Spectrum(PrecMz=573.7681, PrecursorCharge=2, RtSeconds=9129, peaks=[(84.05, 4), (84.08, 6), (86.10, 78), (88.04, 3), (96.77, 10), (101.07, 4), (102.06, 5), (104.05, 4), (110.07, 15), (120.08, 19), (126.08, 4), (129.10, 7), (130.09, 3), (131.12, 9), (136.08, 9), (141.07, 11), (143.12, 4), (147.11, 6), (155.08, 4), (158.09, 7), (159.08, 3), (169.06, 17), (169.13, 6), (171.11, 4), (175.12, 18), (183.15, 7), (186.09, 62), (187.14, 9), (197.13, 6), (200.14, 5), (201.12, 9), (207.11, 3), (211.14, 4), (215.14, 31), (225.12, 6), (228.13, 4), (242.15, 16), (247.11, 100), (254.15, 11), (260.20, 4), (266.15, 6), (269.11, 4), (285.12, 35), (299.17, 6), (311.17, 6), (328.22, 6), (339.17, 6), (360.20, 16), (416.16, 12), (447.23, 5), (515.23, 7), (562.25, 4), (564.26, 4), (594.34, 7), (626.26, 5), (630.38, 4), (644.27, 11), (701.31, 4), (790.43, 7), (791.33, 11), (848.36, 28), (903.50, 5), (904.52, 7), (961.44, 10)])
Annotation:
84.05 → Imm-E-H2O
86.10 → Imm-L/I
102.06 → Imm-E
104.05 → Imm-M
110.07 → Imm-H
120.08 → Imm-F
143.12 → internal LG-CO
158.09 → a2
169.06 → b2-NH3
171.11 → internal LG
186.09 → b2
200.14 → internal NL-CO
228.13 → internal NL
269.11 → internal MH
285.12 → y2
299.17 → b3
339.17 → b4-NH3
416.16 → y3
515.23 → y4
626.26 → y5-H2O
644.27 → y5
791.33 → y6
848.36 → y7
961.44 → y8
Interpretation: ANLGFEVMHE (prob. 99%)
PTMs: none | Theoretical neutral mass: 1145.5175 Da | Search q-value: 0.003 | Observed mass: 1145.522 Da | Termini: one end was not made by the enzyme

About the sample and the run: Protease for the digest: trypsin. Setup: Q Exactive, HCD.